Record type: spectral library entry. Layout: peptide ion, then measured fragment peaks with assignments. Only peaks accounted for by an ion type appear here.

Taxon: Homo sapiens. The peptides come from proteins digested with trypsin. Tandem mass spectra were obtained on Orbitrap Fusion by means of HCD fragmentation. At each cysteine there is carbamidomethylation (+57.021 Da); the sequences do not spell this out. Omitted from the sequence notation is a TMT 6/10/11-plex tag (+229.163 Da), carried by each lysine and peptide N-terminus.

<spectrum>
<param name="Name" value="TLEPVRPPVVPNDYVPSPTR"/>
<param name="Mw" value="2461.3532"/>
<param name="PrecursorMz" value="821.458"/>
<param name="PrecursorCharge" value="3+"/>
<mz_array>136.075 169.134 175.118 197.128 199.106 212.102 230.170 259.139 294.180 303.221 327.130 331.217 353.229 356.191 393.248 444.300 463.285 503.301 540.276 545.348 557.303 573.345 656.374 659.409 815.782 819.434 904.002 908.537 945.513 953.531 1066.583 1144.622 1145.565 1244.623 1317.815 1440.757 1537.796</mz_array>
<intensity_array>31.0 15.8 61.7 17.1 12.1 10.4 92.2 11.3 14.5 17.0 24.0 39.1 12.6 50.8 17.5 29.4 40.7 19.9 31.8 11.4 45.1 94.4 12.3 27.2 14.4 100.0 33.3 39.7 49.8 29.2 16.8 14.5 89.4 18.1 11.5 13.1 66.5</intensity_array>
<ann>"Y immonium" "internal PV-28" "y1" "internal PV" "internal PT" "internal PN" "tag ion" "y2-17" "internal PPV" "a1" "internal PND" "b1" "internal PVR" "y3-17" "internal PPVV" "b2" "b6(2+)" "b7-17(2+)" "y5-17" "a3" "y5" "b3" "y6" "b10(2+)" "precursor-17(3+)" "y7" "b14(2+)" "b6-17" "y17(2+)" "b15(2+)" "y19(2+)" "b19(2+)" "y10" "y11" "b10" "y13" "y14"</ann>
</spectrum>
Confidence: firm

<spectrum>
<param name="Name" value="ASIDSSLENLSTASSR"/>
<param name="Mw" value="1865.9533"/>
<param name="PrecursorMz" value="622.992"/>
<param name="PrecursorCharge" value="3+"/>
<mz_array>158.092 173.128 175.119 183.112 200.139 201.123 226.082 228.134 230.170 243.134 244.092 245.125 262.150 301.207 332.155 349.182 357.177 388.239 403.192 420.219 473.330 501.322 521.268 590.284 608.297 616.349 675.384 685.370 703.382 721.382 762.419 772.403 790.414 818.404 835.426 875.504 885.486 903.502 946.464 947.442 964.469 1032.542 1146.582</mz_array>
<intensity_array>13.6 11.5 28.9 5.4 11.5 6.5 13.0 7.6 51.9 9.4 9.7 9.4 6.9 8.0 10.2 14.0 6.1 22.9 4.7 20.1 8.3 31.5 37.7 9.6 100.0 65.9 4.9 25.3 42.9 24.0 25.4 74.1 91.7 11.9 37.2 8.5 8.2 23.4 6.8 15.0 24.1 20.4 11.2</intensity_array>
<ann>"y1-17" "internal SI-28" "y1" "internal SI-18" "internal NL-28" "internal SI" "internal EN-18" "internal NL" "tag ion" "internal LE" "internal EN" "y2-17" "y2" "b1" "y3-17" "y3" "internal LEN" "b2" "y4-17" "y4" "a3" "b3" "y5" "y6-18" "y6" "b4" "a5" "b5-18" "b5" "y7" "a6" "b6-18" "b6" "y8-17" "y8" "a7" "b7-18" "b7" "y9-18" "y9-17" "y9" "b8" "b9"</ann>
</spectrum>
Confidence: firm

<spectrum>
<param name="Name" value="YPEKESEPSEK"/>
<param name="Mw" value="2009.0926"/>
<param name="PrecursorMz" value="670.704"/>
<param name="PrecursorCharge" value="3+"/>
<mz_array>230.170 345.203 365.237 376.276 393.233 488.798 505.318 553.316 584.360 592.349 596.831 619.326 661.347 664.702 689.402 696.394 800.430 809.439 817.918 818.440 905.480 929.481 1034.515 1321.701</mz_array>
<intensity_array>100.0 3.7 29.1 18.0 38.9 4.5 6.0 6.7 3.3 5.1 7.7 6.1 16.7 6.2 48.5 9.0 9.4 52.6 4.2 5.7 8.7 11.7 6.2 3.5</intensity_array>
<ann>"tag ion" "y4(2+)" "a1" "y1" "b1" "b4(2+)" "y2" "b5(2+)" "internal PEK" "y3" "b6(2+)" "b3" "b7(2+)" "precursor-18(3+)" "y4" "y8(2+)" "y5-18" "y10(2+)" "b10(2+)" "y5" "y6" "internal PEKESE" "y7" "b7"</ann>
</spectrum>
Confidence: firm